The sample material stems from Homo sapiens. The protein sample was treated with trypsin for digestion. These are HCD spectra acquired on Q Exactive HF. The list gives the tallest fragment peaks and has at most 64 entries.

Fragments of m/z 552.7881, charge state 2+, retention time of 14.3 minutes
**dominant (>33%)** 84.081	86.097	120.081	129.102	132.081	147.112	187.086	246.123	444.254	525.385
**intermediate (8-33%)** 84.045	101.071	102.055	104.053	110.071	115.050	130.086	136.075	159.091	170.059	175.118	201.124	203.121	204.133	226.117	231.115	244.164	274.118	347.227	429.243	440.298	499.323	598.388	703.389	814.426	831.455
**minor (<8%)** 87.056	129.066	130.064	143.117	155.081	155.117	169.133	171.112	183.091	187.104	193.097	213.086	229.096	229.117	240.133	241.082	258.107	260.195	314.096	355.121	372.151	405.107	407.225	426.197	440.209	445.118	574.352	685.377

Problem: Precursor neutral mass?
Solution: First m/z − 1.00728, then × 2: 1103.562 Da.

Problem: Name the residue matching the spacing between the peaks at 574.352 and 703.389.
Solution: A gap of 129.037 fits glutamate (E), residue mass 129.043.

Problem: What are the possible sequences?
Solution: SWQENISLK
Reliability: almost certain

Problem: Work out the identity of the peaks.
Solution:
mz,ion
84.045,imm. E-H2O
84.081,imm. K-NH3
86.097,imm. L/I
87.056,imm. N
101.071,imm. Q
102.055,imm. E
129.102,y1-H2O
130.086,y1-NH3
147.112,y1
159.091,imm. W
246.123,a2
260.195,y2
274.118,b2
347.227,y3
372.151,internal QEN
407.225,y7-H2O^2+
574.352,y5
685.377,y6-H2O
703.389,y6
814.426,y7-NH3
831.455,y7

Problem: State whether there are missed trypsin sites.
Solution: There are none.